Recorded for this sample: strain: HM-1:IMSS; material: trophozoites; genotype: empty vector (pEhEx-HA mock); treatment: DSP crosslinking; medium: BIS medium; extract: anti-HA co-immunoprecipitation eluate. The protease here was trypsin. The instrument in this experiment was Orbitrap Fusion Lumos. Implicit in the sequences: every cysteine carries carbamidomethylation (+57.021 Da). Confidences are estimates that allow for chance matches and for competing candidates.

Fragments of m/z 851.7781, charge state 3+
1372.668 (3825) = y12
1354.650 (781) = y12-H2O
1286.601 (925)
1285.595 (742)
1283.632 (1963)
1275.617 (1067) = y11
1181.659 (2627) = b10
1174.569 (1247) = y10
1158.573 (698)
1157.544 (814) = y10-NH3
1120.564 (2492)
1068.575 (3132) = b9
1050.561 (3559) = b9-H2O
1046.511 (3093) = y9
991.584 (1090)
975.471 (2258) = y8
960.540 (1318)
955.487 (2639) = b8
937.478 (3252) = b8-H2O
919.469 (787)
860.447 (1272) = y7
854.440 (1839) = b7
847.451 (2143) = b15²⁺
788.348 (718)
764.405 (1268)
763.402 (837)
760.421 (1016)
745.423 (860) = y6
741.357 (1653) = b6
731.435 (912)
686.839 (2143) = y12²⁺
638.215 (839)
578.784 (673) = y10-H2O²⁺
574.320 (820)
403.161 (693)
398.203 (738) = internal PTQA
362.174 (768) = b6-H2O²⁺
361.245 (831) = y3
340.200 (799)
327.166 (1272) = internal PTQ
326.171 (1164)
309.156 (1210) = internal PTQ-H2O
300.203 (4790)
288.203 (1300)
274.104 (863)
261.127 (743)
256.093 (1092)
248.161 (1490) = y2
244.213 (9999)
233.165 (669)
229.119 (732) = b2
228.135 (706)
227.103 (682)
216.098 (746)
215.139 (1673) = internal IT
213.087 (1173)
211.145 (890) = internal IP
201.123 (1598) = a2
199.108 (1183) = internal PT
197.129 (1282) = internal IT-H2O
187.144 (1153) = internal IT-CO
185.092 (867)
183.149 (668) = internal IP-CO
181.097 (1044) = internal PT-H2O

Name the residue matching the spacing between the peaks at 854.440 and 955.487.
For a gap of 101.047, the match is threonine (T), with residue mass 101.048.

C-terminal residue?
Lysine, written K.

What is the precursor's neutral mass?
By the relation M = (m/z − 1.00728) × 3, M is 2552.312 Da.

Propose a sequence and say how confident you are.
EVIFHDITLIPTQADDQQQLTK
Assignment confidence: firm
Other candidates: n/a

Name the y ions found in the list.
y2, y3, y6, y7, y8, y9, y10, y11 and y12.

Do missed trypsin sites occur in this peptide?
The peptide contains none.

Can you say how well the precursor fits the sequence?
+0.1 ppm, based on a calculated m/z of 851.7780.